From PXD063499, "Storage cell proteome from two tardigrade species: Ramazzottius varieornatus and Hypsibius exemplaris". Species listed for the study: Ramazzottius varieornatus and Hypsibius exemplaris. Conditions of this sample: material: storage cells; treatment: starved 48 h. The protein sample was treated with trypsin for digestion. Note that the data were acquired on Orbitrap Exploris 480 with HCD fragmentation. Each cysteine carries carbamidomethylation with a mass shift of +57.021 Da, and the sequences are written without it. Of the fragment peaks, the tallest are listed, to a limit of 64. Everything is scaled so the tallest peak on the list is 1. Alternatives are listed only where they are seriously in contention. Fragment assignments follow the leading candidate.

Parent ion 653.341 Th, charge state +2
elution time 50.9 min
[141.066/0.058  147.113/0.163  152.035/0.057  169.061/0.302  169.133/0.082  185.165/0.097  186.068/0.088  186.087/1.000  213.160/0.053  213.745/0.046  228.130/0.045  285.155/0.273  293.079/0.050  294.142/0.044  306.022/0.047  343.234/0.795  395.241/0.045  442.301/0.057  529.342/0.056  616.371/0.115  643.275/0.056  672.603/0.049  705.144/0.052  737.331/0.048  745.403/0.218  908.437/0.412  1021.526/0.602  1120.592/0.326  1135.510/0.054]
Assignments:
y1	147.113
y3	343.234
y4	442.301
y5	529.342
y6	616.371
y7	745.403
y8	908.437
y9	1021.526
y10	1120.592
b2	186.087
b3	285.155
b2-NH3	169.061
internal VL-CO	185.165
internal VL	213.160
internal M[+31.9898]E	293.079
Match: GQVLM[+31.9898]ESSVPVK
Estimated confidence: probable
Alternative assignments: -
Modifications: dioxidation on M5 | Chemical formula: C55H96N14O20S | Monoisotopic mass: 1304.6646 Da | Explained intensity: 85% | Backbone bonds with an ion: 9 of 11 | Source protein: TEP1-F (RvY_13322, A0A1D1VMF5) | Residues: 537-548